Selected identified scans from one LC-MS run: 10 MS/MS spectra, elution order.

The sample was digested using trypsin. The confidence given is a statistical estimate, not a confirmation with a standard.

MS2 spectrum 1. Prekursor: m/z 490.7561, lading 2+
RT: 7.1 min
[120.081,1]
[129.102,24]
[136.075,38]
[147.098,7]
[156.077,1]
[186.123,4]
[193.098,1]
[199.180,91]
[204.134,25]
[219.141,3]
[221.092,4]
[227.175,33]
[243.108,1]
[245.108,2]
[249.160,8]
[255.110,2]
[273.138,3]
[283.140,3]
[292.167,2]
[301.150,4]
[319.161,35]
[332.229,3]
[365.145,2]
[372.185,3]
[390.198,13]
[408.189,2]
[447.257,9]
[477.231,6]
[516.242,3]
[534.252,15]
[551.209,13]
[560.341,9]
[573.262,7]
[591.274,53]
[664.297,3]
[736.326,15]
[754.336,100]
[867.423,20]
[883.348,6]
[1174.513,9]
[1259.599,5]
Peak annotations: 204.134 (y2) | 319.161 (y3) | 390.198 (y4) | 477.231 (y5) | 534.252 (y6) | 591.274 (y7) | 754.336 (y8) | 867.423 (y9) | 227.175 (b2) | 447.257 (b4) | 129.102 (y1-H2O) | 186.123 (y2-H2O) | 301.150 (y3-H2O) | 372.185 (y4-H2O) | 516.242 (y6-H2O) | 573.262 (y7-H2O) | 736.326 (y8-H2O) | 199.180 (a2) | 193.098 (YG-CO internal) | 221.092 (YG internal) | 365.145 (YGGS internal) | 136.075 (immonium Y)
Leading candidate: ILYGGSAN(+0.98)GK
Estimated confidence: confident
Monoisotopic mass: 979.4975 Da; Intensity explained: 86%

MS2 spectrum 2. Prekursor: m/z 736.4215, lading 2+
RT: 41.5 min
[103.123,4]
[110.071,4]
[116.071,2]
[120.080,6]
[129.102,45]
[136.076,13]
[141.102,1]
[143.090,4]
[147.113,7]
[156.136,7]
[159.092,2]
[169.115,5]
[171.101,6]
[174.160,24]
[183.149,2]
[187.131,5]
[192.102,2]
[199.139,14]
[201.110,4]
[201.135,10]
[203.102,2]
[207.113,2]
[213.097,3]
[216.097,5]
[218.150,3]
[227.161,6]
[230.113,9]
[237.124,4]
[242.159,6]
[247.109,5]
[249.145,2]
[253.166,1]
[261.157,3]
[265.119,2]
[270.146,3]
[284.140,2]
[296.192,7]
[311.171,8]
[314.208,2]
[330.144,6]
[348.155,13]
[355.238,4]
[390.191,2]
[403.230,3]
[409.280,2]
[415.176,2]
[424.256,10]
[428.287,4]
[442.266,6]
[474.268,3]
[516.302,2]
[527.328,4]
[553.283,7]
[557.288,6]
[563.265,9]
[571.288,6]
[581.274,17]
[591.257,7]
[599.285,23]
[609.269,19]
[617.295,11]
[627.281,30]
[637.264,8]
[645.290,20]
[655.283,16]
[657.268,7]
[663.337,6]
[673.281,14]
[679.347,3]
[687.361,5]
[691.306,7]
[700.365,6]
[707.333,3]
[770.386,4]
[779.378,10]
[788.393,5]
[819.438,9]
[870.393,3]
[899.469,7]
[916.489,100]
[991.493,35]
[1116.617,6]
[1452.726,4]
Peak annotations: 147.113 (y1) | 261.157 (y2) | 474.268 (y4) | 819.438 (y7) | 916.489 (y8) | 1116.617 (y10) | 355.238 (b3) | 442.266 (b4) | 129.102 (y1-H2O) | 899.469 (y8-NH3) | 424.256 (b4-H2O) | 120.080 (immonium F)
Leading candidate: LLQSLPPTFNVNK isolated at M+1
Estimated confidence: confident
Monoisotopic mass: 1469.8242 Da; Intensity explained: 29%

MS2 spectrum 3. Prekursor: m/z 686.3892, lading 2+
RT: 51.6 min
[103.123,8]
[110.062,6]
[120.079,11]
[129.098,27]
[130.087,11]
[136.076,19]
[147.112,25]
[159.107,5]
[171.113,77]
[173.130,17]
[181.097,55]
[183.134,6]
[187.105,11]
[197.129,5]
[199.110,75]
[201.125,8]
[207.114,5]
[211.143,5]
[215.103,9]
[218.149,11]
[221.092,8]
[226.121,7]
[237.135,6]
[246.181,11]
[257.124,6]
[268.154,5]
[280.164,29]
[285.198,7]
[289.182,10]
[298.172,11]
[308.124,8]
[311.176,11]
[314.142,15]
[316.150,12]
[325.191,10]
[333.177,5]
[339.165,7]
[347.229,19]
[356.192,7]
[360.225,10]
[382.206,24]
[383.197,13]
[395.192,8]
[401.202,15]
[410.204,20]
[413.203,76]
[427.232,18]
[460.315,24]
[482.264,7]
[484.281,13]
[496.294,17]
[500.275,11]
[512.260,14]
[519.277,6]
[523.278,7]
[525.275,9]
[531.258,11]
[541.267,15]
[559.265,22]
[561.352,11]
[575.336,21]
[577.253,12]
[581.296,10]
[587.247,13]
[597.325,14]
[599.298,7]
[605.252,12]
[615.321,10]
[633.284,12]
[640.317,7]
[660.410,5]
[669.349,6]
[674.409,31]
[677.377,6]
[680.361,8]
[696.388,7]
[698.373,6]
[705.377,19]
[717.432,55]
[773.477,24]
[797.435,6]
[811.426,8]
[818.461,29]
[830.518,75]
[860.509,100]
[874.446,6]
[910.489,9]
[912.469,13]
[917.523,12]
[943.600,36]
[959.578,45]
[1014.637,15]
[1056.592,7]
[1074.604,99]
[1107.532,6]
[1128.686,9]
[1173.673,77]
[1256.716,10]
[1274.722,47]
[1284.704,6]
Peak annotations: 147.112 (y1) | 246.181 (y2) | 347.229 (y3) | 460.315 (y4) | 575.336 (y5) | 674.409 (y6) | 773.477 (y7) | 860.509 (y8) | 959.578 (y9) | 1074.604 (y10) | 1173.673 (y11) | 1274.722 (y12) | 199.110 (b2) | 413.203 (b4) | 599.298 (b6) | 698.373 (b7) | 797.435 (b8) | 912.469 (b9) | 130.087 (y1-NH3) | 1056.592 (y10-H2O) | 1256.716 (y12-H2O) | 181.097 (b2-H2O) | 280.164 (b3-H2O) | 395.192 (b4-H2O) | 581.296 (b6-H2O) | 680.361 (b7-H2O) | 171.113 (a2) | 173.130 (TV-CO internal) | 201.125 (TV internal) | 215.103 (VD internal) | 316.150 (TVD internal) | 401.202 (VDVS internal)
Leading candidate: PTVDVSVVDLTVK
Estimated confidence: confident
Monoisotopic mass: 1370.7657 Da; Intensity explained: 53%

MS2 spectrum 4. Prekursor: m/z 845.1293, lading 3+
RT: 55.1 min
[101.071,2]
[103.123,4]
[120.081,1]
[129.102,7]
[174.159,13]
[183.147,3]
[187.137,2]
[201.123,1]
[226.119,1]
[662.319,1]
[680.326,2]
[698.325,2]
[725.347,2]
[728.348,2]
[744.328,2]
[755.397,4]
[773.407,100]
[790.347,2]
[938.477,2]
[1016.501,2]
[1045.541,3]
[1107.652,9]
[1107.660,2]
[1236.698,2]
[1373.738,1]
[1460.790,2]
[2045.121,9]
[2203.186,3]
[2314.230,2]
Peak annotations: 1107.652 (y10) | 1236.698 (y11) | 1460.790 (y13) | 2045.121 (y18) | 2203.186 (y20) | 201.123 (b2) | 2314.230 (y21-NH3) | 101.071 (immonium Q) | 120.081 (immonium F)
Leading candidate: SIQSAPQVLFSHEPPLEIQGVVR isolated at M+2
Estimated confidence: probable
Monoisotopic mass: 2530.3544 Da; Intensity explained: 17%

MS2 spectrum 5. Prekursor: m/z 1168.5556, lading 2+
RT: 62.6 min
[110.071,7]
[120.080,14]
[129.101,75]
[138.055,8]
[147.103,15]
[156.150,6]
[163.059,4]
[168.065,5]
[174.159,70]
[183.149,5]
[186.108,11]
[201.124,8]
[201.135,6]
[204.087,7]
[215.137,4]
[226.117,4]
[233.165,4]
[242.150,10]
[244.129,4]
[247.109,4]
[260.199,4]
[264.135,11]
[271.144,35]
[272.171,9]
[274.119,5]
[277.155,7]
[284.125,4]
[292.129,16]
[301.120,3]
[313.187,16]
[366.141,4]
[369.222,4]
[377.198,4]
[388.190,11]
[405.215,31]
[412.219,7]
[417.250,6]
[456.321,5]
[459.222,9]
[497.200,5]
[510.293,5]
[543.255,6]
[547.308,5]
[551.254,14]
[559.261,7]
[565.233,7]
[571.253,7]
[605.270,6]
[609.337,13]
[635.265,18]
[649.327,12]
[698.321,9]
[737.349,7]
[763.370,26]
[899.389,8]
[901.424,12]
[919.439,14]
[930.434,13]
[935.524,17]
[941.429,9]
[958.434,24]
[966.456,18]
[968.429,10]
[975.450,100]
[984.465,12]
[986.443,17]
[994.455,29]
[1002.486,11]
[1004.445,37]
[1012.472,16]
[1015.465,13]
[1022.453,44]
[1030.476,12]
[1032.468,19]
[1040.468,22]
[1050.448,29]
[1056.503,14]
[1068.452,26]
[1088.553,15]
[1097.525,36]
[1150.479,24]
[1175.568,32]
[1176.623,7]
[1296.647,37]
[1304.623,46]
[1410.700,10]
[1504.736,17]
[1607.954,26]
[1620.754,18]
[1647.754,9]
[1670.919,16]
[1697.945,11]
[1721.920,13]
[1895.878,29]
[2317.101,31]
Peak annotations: 272.171 (y2) | 547.308 (y4) | 763.370 (y6) | 975.450 (y8) | 1088.553 (y9) | 1175.568 (y10) | 1304.623 (y11) | 1504.736 (y13) | 292.129 (b2) | 405.215 (b3) | 1030.476 (b8) | 958.434 (y8-NH3) | 274.119 (b2-H2O) | 388.190 (b3-NH3) | 551.254 (b4-NH3) | 698.321 (b5-NH3) | 899.389 (b7-H2O) | 1012.472 (b8-H2O) | 264.135 (a2) | 1002.486 (a8) | 120.080 (immonium F)
Leading candidate: QYLYFDSIESLPDSEQFPR isolated at M+2
Estimated confidence: confident
Monoisotopic mass: 2333.0852 Da; Intensity explained: 29%

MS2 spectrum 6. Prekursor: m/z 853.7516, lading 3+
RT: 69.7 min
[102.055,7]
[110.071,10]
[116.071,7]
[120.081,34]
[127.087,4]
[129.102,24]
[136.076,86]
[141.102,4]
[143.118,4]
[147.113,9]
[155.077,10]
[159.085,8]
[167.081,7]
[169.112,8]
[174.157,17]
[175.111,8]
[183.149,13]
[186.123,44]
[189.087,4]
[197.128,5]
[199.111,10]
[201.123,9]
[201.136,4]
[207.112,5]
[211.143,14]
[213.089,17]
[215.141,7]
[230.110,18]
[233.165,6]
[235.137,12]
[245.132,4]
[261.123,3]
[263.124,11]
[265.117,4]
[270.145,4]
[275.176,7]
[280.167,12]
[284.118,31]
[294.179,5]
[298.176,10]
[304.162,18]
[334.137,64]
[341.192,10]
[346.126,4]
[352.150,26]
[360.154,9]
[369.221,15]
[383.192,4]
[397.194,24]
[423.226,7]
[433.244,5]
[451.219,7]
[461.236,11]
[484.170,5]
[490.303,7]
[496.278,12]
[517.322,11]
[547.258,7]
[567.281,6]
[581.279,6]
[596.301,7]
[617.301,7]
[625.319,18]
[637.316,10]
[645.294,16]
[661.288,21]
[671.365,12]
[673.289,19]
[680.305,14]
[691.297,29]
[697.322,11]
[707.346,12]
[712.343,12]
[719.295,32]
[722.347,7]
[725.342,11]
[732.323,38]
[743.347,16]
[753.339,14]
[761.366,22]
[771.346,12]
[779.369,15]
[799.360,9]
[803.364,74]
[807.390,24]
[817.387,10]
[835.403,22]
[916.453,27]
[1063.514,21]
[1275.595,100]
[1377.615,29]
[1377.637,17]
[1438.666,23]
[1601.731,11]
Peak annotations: 304.162 (y2) | 661.288 (y5) | 732.323 (y6) | 803.364 (y7) | 916.453 (y8) | 1063.514 (y9) | 1275.595 (y11) | 1438.666 (y12) | 1601.731 (y13) | 189.087 (b2) | 352.150 (b3) | 451.219 (b4) | 265.117 (y4-H2O^2) | 334.137 (b3-H2O) | 423.226 (a4) | 280.167 (LPS-H2O internal) | 298.176 (LPS internal) | 360.154 (PDF internal) | 461.236 (TYVP internal) | 102.055 (immonium E) | 120.081 (immonium F) | 136.076 (immonium Y)
Leading candidate: STYVPLPSIYYPDFIAANQDER
Estimated confidence: confident
Monoisotopic mass: 2558.2329 Da; Intensity explained: 41%

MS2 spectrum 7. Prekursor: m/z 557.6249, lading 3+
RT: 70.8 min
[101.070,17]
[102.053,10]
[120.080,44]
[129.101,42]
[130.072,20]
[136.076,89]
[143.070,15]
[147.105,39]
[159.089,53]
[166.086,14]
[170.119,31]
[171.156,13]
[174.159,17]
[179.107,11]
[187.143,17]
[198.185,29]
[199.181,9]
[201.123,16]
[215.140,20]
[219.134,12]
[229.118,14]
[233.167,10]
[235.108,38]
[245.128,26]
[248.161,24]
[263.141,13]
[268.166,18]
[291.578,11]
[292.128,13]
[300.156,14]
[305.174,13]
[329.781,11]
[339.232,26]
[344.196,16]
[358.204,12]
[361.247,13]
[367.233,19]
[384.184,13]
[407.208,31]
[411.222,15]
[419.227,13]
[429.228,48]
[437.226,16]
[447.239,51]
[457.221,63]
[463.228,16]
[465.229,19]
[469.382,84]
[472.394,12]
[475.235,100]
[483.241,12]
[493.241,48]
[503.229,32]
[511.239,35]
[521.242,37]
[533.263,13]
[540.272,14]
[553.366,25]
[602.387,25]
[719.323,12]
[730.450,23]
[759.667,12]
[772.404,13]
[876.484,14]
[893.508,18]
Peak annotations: 248.161 (y2) | 361.247 (y3) | 602.387 (y5) | 730.450 (y6) | 893.508 (y7) | 300.156 (b3) | 129.101 (y1-H2O) | 876.484 (y7-NH3) | 101.070 (immonium Q) | 120.080 (immonium F) | 136.076 (immonium Y)
Leading candidate: ALDFSGWYQQILTK isolated at M+1
Estimated confidence: probable
Monoisotopic mass: 1668.8512 Da; Intensity explained: 20%

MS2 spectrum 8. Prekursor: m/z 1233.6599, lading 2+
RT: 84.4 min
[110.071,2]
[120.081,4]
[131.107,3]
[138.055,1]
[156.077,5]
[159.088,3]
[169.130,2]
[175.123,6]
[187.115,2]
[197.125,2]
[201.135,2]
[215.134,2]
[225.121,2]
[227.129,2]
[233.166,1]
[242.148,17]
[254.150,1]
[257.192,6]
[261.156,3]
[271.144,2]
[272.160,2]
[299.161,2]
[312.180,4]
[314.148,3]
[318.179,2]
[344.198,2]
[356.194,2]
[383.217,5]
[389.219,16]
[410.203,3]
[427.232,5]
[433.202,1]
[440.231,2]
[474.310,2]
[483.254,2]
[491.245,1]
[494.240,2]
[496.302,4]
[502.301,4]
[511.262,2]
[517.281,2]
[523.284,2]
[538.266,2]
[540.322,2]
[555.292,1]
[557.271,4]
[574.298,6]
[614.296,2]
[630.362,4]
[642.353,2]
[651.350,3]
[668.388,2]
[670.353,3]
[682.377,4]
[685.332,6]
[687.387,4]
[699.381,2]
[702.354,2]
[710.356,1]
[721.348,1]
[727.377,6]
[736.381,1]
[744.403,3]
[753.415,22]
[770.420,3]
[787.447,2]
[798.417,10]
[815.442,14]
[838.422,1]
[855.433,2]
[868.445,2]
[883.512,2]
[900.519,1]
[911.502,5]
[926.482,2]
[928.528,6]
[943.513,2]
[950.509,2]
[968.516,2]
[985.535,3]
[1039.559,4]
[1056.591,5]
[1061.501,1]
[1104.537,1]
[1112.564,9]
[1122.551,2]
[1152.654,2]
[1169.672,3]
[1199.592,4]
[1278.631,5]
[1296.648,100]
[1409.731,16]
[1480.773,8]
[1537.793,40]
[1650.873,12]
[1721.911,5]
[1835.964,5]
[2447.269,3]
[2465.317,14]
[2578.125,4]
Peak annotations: 312.180 (y2) | 383.217 (y3) | 496.302 (y4) | 682.377 (y5) | 753.415 (y6) | 868.445 (y7) | 1112.564 (y9) | 1199.592 (y10) | 1296.648 (y11) | 1409.731 (y12) | 1480.773 (y13) | 1537.793 (y14) | 1650.873 (y15) | 1721.911 (y16) | 1835.964 (y17) | 242.148 (b2) | 389.219 (b3) | 502.301 (b4) | 630.362 (b5) | 744.403 (b6) | 815.442 (b7) | 928.528 (b8) | 985.535 (b9) | 1056.591 (b10) | 1169.672 (b11) | 736.381 (y6-NH3) | 1278.631 (y11-H2O) | 225.121 (b2-NH3) | 727.377 (b6-NH3) | 798.417 (b7-NH3) | 911.502 (b8-NH3) | 968.516 (b9-NH3) | 1039.559 (b10-NH3) | 1152.654 (b11-NH3) | 474.310 (a4) | 787.447 (a7) | 2465.317 (parent) | 314.148 (QNA internal) | 356.194 (LQN internal) | 427.232 (LQNA internal) | 517.281 (QFLQ internal) | 110.071 (immonium H) | 120.081 (immonium F)
Leading candidate: LQFLQNAIGAIPSPFDAWLAHR isolated at M+1
Estimated confidence: confident
Monoisotopic mass: 2464.3015 Da; Intensity explained: 74%

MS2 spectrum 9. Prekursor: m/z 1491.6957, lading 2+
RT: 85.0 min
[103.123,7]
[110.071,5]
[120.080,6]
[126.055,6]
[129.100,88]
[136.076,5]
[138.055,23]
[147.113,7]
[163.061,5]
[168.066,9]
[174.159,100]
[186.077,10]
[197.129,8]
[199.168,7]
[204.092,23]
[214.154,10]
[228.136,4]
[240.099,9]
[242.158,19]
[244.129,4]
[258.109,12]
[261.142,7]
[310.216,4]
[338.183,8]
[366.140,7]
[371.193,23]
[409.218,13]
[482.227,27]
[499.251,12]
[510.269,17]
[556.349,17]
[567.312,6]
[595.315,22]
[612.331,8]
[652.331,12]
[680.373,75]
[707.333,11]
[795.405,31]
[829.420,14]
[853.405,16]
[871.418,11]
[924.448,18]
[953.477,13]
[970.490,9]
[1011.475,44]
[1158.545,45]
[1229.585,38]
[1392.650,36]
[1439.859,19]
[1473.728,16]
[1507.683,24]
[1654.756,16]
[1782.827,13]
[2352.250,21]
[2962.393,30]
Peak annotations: 338.183 (y2) | 409.218 (y3) | 510.269 (y4) | 680.373 (y6) | 795.405 (y7) | 924.448 (y8) | 1011.475 (y9) | 1158.545 (y10) | 1229.585 (y11) | 1392.650 (y12) | 1507.683 (y13) | 1654.756 (y14) | 1782.827 (y15) | 371.193 (b3) | 499.251 (b4) | 612.331 (b5) | 871.418 (b8) | 970.490 (b9) | 1473.728 (b13) | 482.227 (b4-NH3) | 595.315 (b5-NH3) | 652.331 (b6-NH3) | 853.405 (b8-H2O) | 214.154 (a2) | 240.099 (EQ-H2O internal) | 258.109 (EQ internal) | 120.080 (immonium F) | 136.076 (immonium Y)
Leading candidate: QLEQLGSDVLDQFDYAFSEN(+0.98)GLTAYR isolated at M+2
Estimated confidence: probable
Monoisotopic mass: 2979.3774 Da; Intensity explained: 55%

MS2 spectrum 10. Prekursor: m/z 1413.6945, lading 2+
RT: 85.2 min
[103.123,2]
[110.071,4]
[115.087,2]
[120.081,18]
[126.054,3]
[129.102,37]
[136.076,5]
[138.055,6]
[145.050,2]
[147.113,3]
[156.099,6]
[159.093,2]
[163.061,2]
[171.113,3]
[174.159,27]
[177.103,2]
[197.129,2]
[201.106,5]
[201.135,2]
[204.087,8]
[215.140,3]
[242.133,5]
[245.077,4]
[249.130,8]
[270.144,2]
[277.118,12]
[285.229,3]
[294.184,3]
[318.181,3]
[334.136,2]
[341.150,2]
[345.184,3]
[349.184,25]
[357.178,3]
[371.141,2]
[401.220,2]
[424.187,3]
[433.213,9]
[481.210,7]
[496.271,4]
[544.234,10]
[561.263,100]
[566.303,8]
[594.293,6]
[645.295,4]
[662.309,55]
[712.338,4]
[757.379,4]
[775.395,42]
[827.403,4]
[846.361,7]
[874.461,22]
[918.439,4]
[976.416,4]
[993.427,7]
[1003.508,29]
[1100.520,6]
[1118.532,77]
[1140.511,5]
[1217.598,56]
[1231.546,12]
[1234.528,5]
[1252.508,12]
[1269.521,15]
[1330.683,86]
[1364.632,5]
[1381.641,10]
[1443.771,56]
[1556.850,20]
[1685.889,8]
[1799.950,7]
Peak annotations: 349.184 (y3) | 561.263 (y5) | 662.309 (y6) | 775.395 (y7) | 874.461 (y8) | 1003.508 (y9) | 1118.532 (y10) | 1217.598 (y11) | 1330.683 (y12) | 1443.771 (y13) | 1556.850 (y14) | 1685.889 (y15) | 1799.950 (y16) | 277.118 (b2) | 424.187 (b3) | 481.210 (b4) | 594.293 (b5) | 1269.521 (b11) | 544.234 (y5-NH3) | 757.379 (y7-H2O) | 1100.520 (y10-H2O) | 1252.508 (b11-NH3) | 171.113 (GI internal) | 197.129 (LT-H2O internal) | 215.140 (LT internal) | 245.077 (DE internal) | 318.181 (FGI internal) | 357.178 (NEI internal) | 120.081 (immonium F)
Leading candidate: FEFGIDESTNEIILVDEVLTPDSSR isolated at M+1
Estimated confidence: confident
Monoisotopic mass: 2824.3654 Da; Intensity explained: 74%